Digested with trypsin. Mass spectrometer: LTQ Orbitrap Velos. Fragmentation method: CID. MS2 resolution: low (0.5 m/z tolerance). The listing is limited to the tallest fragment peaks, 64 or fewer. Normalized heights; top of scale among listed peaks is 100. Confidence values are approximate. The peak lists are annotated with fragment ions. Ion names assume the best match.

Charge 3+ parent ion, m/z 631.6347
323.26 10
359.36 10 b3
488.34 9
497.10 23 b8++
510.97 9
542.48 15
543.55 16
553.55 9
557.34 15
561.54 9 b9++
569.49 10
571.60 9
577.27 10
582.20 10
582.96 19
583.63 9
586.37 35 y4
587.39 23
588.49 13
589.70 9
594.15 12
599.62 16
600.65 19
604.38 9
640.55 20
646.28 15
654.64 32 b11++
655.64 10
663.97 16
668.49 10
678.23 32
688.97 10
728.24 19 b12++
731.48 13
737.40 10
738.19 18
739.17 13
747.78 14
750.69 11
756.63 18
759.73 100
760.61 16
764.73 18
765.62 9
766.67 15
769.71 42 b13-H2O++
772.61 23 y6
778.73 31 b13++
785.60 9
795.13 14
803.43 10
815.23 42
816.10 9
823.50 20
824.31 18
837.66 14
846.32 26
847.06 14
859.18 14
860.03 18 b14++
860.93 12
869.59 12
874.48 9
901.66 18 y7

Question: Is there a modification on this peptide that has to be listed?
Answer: Yes, it bears acetylation on the N-terminus.

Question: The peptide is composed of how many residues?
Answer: The peptide has 15 residues.

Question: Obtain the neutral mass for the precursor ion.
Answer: 1891.882 Da, obtained as 3 × (m/z − 1.00728).

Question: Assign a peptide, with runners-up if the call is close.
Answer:
  (+42.01)-STQYRTGREGEFTYR (confidence 0.99)

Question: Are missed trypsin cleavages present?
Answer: The number of missed sites is 2: after R5 and R8.

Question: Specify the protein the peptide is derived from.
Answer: Small ribosomal subunit protein uS19 (rps19p, A0A558GB42), residues 2 to 16.

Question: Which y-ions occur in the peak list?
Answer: y4, y6 and y7.

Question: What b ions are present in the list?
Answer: b3, b8, b9, b11, b12, b13 and b14.